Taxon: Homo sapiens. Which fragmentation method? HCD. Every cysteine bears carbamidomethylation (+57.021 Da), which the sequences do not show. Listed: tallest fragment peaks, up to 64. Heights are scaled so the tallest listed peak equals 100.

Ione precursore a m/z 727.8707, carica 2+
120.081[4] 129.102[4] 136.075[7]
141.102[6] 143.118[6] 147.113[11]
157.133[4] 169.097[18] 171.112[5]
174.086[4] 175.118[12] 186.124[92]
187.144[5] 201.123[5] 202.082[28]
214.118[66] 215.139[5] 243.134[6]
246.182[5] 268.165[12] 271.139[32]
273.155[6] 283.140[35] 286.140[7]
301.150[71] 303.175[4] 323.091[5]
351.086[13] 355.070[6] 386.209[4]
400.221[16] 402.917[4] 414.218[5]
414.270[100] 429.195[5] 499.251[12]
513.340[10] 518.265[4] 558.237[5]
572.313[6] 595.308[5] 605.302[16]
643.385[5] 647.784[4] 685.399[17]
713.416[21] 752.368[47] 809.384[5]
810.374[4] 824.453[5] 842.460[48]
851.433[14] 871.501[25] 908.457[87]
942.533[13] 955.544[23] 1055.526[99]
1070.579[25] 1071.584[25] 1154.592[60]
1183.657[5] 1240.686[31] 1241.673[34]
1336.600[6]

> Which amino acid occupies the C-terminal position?
R, arginine.

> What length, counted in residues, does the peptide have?
Residues: 13.

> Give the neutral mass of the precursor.
Taking the proton mass 1.00728 off the m/z and then multiplying by 2 gives 1453.727 Da.

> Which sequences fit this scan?
NSVVFGVFSNTQR, 0.99

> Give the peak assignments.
[(1055.526, "y9"), (908.457, "y8"), (301.150, "b3"), (1154.592, "y10"), (752.368, "y6"), (283.140, "b3-H2O"), (202.082, "b2"), (605.302, "y5"), (400.221, "b4"), (851.433, "y7"), (175.118, "y1"), (273.155, "a3"), (518.265, "y4"), (174.086, "a2"), (120.081, "Imm-F"), (303.175, "y2"), (386.209, "y3-H2O")]

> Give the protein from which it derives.
Solute carrier family 25 member 48 (SLC25A48, Q6ZT89), residues 73 to 85.

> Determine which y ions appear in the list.
y1, y2, y4, y5, y6, y7, y8, y9 and y10.

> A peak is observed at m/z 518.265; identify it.
That's y4 at m/z 518.265, in other words the last 4 residues (NTQR), charge 1+.

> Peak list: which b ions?
b2, b3 and b4.